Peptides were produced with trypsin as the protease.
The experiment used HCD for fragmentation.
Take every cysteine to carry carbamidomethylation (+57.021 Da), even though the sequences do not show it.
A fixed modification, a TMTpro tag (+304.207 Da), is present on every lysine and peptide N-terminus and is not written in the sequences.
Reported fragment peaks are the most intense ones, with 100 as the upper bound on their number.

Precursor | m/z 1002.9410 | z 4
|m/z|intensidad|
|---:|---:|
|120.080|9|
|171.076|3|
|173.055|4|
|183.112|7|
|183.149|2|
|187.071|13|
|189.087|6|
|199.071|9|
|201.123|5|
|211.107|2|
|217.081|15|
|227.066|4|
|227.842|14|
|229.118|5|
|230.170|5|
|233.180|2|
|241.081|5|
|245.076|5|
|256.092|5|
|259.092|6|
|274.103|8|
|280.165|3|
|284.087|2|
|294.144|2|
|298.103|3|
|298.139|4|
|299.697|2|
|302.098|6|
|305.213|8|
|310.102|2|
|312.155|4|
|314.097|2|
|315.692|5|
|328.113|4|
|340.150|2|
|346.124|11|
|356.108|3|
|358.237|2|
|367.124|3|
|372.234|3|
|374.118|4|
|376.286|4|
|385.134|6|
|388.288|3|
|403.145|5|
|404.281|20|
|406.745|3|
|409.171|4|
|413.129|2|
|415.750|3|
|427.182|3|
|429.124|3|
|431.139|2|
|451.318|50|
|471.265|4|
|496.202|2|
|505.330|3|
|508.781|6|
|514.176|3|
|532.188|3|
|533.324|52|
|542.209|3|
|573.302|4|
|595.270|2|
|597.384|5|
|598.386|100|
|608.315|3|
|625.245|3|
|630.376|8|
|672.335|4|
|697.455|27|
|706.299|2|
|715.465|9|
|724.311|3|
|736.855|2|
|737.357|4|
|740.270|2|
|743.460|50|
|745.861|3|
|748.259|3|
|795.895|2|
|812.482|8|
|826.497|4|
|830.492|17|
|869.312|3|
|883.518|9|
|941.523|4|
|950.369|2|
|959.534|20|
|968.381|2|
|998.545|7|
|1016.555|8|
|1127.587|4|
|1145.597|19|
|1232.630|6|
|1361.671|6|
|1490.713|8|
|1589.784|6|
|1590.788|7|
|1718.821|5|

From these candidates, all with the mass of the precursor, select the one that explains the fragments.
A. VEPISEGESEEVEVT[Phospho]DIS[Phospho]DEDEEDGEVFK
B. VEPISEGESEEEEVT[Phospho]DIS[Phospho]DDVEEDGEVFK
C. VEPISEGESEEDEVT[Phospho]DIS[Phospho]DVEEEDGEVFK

Select A (VEPISEGESEEVEVT[Phospho]DIS[Phospho]DEDEEDGEVFK). b and y ions that find a matching peak: 21 for A, 19 for B and 19 for C.

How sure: 0.99
Annotation: F immonium at 120.08, int. DG at 173.06, int. IS-H2O at 183.11, int. EG at 187.07, int. SE-CO at 189.09, int. SE-H2O at 199.07, int. IS at 201.12, int. EV-H2O at 211.11, int. SE at 217.08, int. DE-H2O at 227.07, int. EV at 229.12, int. EE-H2O at 241.08, int. DE at 245.08, int. SEG-H2O at 256.09, int. EE at 259.09, int. SEG at 274.10, int. EDG-H2O at 284.09, y(2) 2+ at 299.70, int. EDG at 302.10, intact tag at 305.21, int. ESE-H2O at 328.11, int. ESE at 346.12, int. EDE-H2O at 356.11, int. EDE at 374.12, a(1) at 376.29, int. SEGE at 403.15, b(1) at 404.28, int. EEDG at 431.14, y(1) at 451.32, a(2) at 505.33, b(2) at 533.32, y(2) at 598.39, b(3) at 630.38, y(3) at 697.46, a(4) at 715.47, b(4) at 743.46, b(5)-H2O at 812.48, y(4) at 826.50, b(5) at 830.49, y(5) at 883.52, b(6)-H2O at 941.52, b(6) at 959.53, y(6) at 998.55, b(7) at 1016.56, y(7) at 1127.59, b(8) at 1145.60, b(9) at 1232.63, b(10) at 1361.67, b(11) at 1490.71, b(12) at 1589.78, b(12) M+1 at 1590.79, b(13) at 1718.82